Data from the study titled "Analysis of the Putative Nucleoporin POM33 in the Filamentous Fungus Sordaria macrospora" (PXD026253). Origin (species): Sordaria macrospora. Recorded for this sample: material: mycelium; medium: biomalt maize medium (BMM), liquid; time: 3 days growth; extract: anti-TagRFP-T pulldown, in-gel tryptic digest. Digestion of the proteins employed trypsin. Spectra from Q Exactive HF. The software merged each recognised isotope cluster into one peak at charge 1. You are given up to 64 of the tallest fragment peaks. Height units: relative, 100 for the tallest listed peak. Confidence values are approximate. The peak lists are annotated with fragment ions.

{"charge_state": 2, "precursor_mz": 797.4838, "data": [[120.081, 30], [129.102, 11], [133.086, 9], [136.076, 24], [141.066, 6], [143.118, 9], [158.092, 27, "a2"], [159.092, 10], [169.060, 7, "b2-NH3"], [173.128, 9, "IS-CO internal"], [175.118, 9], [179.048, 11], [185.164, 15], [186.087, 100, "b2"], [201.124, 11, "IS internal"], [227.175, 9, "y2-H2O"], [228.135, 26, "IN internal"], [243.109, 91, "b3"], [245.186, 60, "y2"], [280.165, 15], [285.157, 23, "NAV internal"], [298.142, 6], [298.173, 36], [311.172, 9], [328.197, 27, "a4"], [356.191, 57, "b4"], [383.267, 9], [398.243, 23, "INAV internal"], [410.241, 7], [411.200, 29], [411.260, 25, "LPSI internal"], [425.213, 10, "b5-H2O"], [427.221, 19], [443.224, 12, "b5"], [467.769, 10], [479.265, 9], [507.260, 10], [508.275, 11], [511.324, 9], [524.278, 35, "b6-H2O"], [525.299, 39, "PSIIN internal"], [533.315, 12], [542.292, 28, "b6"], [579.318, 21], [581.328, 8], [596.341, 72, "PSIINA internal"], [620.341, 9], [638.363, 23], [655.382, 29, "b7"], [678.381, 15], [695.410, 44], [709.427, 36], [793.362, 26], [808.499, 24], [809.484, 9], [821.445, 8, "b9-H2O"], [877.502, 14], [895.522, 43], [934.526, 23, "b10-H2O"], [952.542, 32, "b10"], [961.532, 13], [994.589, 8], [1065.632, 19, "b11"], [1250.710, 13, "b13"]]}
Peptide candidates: {"NAGISVLPSIINAVIL": "99%"}
Formula: C73H128N18O21 | Theoretical neutral mass: 1592.9501 Da | From protein: Amino acid permease/ SLC12A domain-containing protein (SMACR_09625, A0A8S8ZFP5) | Protein positions: 340-355 | Taxon: Sordaria macrospora